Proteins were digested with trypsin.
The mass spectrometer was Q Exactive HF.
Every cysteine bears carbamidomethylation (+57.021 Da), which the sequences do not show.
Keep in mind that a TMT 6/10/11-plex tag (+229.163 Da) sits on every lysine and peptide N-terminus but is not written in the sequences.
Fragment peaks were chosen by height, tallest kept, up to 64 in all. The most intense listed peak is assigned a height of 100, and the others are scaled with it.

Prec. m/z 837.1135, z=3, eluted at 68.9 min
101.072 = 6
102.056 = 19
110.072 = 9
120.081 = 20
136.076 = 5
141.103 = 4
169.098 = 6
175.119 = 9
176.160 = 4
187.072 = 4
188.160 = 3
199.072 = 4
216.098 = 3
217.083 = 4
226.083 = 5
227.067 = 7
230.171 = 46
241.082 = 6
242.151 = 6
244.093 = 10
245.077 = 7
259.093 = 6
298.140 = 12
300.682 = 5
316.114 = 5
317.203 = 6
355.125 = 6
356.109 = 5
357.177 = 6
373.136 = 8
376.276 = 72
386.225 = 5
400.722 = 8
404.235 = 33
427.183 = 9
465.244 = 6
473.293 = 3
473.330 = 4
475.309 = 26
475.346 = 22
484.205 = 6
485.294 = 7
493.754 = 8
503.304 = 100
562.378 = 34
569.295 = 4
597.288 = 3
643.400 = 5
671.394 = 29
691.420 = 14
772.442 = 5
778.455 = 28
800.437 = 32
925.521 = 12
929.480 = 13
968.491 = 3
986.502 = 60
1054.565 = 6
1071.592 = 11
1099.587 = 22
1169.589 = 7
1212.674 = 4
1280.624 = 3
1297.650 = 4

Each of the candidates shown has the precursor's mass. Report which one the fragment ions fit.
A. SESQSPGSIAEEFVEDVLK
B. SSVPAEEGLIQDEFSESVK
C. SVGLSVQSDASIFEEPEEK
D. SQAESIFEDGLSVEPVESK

The answer is B, SSVPAEEGLIQDEFSESVK.

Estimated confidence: 0.99
Peak identities: 101.072: imm. Q, 102.056: imm. E, 120.081: imm. F, 141.103: int(PA-28), 169.098: int(PA), 187.072: int(EG), 199.072: int(SE-18), 216.098: int(QD-28), 217.083: int(SE), 227.067: int(DE-18), 230.171: whole tag, 241.082: int(EE-18), 242.151: int(IQ), 244.093: int(QD), 245.077: int(DE), 259.093: int(EE), 298.140: int(PAE), 316.114: int(EEG), 317.203: b1, 355.125: int(QDE-18), 357.177: int(IQD), 373.136: int(QDE), 376.276: y1, 386.225: b2-18, 404.235: b2, 427.183: int(PAEE), 475.309: a3, 475.346: y2, 484.205: int(PAEEG), 485.294: b3-18, 503.304: b3, 562.378: y3, 597.288: int(PAEEGL), 643.400: a5, 671.394: b5, 691.420: y4, 772.442: a6, 778.455: y5, 800.437: b6, 925.521: y6, 929.480: b7, 968.491: b8-18, 986.502: b8, 1054.565: y7, 1071.592: a9, 1099.587: b9, 1169.589: y8, 1212.674: b10, 1280.624: y9-17, 1297.650: y9